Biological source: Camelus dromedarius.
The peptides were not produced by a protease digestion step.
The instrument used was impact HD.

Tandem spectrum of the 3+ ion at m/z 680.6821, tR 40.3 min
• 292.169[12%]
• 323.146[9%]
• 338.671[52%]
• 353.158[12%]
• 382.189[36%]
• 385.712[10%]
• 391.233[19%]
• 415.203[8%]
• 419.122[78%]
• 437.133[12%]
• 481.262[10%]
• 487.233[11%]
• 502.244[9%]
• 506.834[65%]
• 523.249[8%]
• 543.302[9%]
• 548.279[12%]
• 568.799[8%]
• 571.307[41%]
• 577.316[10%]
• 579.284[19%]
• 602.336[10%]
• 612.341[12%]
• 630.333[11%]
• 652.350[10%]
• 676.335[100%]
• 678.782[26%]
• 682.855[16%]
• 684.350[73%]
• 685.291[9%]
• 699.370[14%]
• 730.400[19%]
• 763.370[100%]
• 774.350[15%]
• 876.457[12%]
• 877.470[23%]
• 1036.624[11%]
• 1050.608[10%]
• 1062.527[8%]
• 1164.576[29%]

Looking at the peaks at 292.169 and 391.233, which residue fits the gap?
Subtraction gives 99.064, which matches the residue mass of valine (V) (99.068).

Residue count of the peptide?
The peptide has 19 residues.

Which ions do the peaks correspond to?
579.28  y5
676.34  y6
338.67  y6²⁺
763.37  y7
382.19  y7²⁺
876.46  y8
1062.53  y10
292.17  b2
391.23  b3
602.34  b5
730.40  b7
877.47  b8
1164.58  b11
682.86  b13²⁺
612.34  y6-CH4SO
699.37  y7-CH4SO
523.25  y10-NH3²⁺
630.33  b12-H2O²⁺
415.20  PGM[Oxidation]I internal
487.23  PNGAF internal
543.30  PGM[Oxidation]IK internal

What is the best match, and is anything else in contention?
#1 YKVPNGAFTGEISPGM[Oxidation]IKD | 99%